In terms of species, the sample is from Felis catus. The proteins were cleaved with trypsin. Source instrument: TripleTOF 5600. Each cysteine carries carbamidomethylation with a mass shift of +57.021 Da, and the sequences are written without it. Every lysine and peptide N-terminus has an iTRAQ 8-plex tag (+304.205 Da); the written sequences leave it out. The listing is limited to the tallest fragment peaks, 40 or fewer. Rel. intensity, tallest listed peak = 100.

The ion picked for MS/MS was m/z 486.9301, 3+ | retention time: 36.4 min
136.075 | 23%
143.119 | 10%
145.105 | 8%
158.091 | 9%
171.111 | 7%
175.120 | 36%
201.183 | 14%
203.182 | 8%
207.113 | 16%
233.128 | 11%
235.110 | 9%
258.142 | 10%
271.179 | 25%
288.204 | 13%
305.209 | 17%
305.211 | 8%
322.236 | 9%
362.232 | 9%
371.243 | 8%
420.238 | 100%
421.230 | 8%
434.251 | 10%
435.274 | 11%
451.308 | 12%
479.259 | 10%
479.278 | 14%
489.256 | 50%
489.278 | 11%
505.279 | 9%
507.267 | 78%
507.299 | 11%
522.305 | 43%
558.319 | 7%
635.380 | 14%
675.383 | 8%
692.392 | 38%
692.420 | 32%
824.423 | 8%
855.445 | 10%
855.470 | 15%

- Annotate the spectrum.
  136.075 immonium Y, 158.091 y(1)-NH3, 175.120 y(1), 207.113 internal-SF-CO, 235.110 internal-SF, 271.179 y(2)-NH3, 288.204 y(2), 305.211 intact tag, 420.238 b(1), 435.274 y(3), 479.278 a(2), 489.256 b(2)-H2O, 505.279 y(4)-NH3, 507.267 b(2), 522.305 y(4), 635.380 y(5), 675.383 y(6)-NH3, 692.420 y(6), 824.423 b(5), 855.470 y(7)

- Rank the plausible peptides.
  DSPYGLSFIR (0.99)